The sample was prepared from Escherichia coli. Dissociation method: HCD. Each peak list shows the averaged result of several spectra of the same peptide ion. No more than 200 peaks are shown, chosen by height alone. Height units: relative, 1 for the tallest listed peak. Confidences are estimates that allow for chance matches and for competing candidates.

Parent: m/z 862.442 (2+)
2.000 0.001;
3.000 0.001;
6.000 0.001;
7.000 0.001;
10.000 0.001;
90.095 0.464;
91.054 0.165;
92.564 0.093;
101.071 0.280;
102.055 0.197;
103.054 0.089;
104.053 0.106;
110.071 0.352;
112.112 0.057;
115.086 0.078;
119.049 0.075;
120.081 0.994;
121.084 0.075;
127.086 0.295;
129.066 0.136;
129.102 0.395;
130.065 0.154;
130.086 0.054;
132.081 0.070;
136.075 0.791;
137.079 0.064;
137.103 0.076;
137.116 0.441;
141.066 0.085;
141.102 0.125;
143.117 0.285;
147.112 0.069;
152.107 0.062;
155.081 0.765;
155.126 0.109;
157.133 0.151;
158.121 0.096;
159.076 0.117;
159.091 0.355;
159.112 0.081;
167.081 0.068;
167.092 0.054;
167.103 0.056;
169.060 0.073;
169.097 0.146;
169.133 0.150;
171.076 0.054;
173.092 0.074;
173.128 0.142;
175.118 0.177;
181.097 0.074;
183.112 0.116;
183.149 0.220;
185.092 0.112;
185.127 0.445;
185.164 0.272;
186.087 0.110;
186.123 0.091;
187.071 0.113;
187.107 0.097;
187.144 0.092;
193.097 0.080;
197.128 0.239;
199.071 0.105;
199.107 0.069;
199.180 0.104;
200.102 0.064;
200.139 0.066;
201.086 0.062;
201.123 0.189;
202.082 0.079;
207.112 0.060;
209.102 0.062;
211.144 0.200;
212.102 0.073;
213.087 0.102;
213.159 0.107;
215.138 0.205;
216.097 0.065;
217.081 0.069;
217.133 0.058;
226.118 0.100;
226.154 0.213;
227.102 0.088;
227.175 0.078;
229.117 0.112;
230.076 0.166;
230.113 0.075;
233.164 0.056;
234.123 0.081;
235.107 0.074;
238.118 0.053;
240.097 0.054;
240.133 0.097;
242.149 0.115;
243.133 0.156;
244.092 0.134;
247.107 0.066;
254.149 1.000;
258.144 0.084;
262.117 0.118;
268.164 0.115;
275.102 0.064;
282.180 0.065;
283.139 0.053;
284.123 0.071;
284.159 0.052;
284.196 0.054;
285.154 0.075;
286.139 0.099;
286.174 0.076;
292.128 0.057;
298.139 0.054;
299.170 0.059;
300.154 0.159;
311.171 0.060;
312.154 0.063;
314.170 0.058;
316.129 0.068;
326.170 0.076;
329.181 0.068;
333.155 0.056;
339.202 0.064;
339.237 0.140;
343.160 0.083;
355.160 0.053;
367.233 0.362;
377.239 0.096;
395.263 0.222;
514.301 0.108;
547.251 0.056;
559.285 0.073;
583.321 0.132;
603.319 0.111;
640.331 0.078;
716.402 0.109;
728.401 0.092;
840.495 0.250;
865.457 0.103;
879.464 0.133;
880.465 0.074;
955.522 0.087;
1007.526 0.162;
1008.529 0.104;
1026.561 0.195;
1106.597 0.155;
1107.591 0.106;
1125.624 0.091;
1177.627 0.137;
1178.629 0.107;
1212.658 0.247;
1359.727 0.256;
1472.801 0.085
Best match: DGLNFAVQYLGKNER
Estimated probability: 99%
Chemical formula: C76H118N22O24
Calculated mass: 1722.8689 Da
Cleavages seen: 8 of 14
From protein: Outer membrane porin F (ompF, P02931)
Position in protein: 171-185
Taxon: Escherichia coli
Order taken from the database: D1-L3, N4-F5, G11-E14
Interpreted peaks:
120.081	imm(F)
136.075	imm(Y)
101.071	imm(Q)
102.055	imm(E)
175.118	y1+
1007.526	y8+
1106.597	y9+
1177.627	y10+
879.464	y7+
603.319	y5+
716.402	y6+
1178.629	y10+ 13C
1107.591	y9+ 13C
1008.529	y8+ 13C
286.139	b3+
258.144	a3+
121.084	imm(F) 13C
880.465	y7+ 13C
137.079	imm(Y) 13C
547.251	b5+